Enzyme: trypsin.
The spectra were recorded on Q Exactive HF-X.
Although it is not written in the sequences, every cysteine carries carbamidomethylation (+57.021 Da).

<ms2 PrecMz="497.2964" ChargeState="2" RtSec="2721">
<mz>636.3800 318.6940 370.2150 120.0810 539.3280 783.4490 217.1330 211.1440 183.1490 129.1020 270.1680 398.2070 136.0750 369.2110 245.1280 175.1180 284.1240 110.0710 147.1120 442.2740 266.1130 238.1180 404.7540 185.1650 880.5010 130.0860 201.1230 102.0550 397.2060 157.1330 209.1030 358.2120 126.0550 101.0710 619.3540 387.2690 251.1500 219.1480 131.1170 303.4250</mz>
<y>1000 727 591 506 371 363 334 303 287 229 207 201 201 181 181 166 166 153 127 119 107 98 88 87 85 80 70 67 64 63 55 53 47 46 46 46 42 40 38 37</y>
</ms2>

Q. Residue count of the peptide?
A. It has 9 residues.

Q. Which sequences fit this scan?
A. LPFPPPGLR
Reliability: 99%

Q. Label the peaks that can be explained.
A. 175.1180 = y1, 442.2740 = y4, 539.3280 = y5, 270.1680 = y5^2, 636.3800 = y6, 318.6940 = y6^2, 783.4490 = y7, 880.5010 = y8, 211.1440 = b2, 358.2120 = b3, 619.3540 = y6-NH3, 183.1490 = a2, 217.1330 = int. PF-CO, 245.1280 = int. PF, 120.0810 = immonium F